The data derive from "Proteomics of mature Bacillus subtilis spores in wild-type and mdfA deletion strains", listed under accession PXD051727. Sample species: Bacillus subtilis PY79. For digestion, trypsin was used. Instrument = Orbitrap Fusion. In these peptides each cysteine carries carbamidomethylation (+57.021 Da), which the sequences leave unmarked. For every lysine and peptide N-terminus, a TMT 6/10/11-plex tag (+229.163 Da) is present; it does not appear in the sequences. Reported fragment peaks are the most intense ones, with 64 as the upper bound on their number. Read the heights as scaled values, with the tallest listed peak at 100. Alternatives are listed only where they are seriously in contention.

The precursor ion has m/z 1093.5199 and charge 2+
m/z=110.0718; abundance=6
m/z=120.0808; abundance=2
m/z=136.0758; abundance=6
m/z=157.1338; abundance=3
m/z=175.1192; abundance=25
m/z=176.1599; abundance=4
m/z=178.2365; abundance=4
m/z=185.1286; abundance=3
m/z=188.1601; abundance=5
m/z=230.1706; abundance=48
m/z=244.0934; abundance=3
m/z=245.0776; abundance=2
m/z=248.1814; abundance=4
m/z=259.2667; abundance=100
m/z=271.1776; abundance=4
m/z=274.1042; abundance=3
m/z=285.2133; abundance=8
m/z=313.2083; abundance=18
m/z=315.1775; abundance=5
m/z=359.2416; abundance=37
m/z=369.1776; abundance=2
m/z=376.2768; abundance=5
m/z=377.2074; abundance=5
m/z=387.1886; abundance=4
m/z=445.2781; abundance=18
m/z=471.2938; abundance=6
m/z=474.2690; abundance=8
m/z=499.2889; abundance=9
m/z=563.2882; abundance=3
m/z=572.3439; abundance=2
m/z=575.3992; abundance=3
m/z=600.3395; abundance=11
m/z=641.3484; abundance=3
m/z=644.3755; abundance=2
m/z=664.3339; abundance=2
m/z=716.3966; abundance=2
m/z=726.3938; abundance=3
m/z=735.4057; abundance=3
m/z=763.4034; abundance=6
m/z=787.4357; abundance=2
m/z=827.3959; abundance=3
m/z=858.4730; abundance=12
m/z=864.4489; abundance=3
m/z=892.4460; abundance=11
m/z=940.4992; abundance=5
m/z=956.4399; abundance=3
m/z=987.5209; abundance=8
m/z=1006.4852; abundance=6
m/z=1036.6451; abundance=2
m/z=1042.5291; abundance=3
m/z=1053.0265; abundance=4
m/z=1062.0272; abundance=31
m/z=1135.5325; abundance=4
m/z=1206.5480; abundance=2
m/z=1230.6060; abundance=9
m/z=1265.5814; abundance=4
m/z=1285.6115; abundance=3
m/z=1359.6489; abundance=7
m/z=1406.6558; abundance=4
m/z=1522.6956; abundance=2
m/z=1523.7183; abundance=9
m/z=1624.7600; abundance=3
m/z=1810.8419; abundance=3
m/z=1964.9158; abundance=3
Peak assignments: [(175.1192, "y1"), (359.2416, "y3"), (474.2690, "y4"), (716.3966, "y6"), (787.4357, "y7"), (858.4730, "y8"), (987.5209, "y9"), (1230.6060, "y11"), (1359.6489, "y12"), (1522.6956, "y13"), (377.2074, "b1"), (563.2882, "b2"), (664.3339, "b3"), (827.3959, "b4"), (956.4399, "b5"), (271.1776, "y2-17"), (499.2889, "b2-64"), (600.3395, "b3-64"), (763.4034, "b4-64"), (892.4460, "b5-64"), (1006.4852, "b6-64"), (1135.5325, "b7-64"), (1406.6558, "b10-64"), (136.0758, "imm Y"), (230.1706, "intact tag")]
Candidate: M(ox)WTYENEEAAIEDALR (confidence 0.99)
Formula: C92[13C]4H145N22[15N]O33S | Theoretical neutral mass: 2185.0200 Da | Mass error: +2.4 ppm | Bonds covered: 12 of 15 | Protein match: Leucine dehydrogenase (yqiT, P54531) | Organism: Bacillus subtilis | Observed mass: 2185.025 Da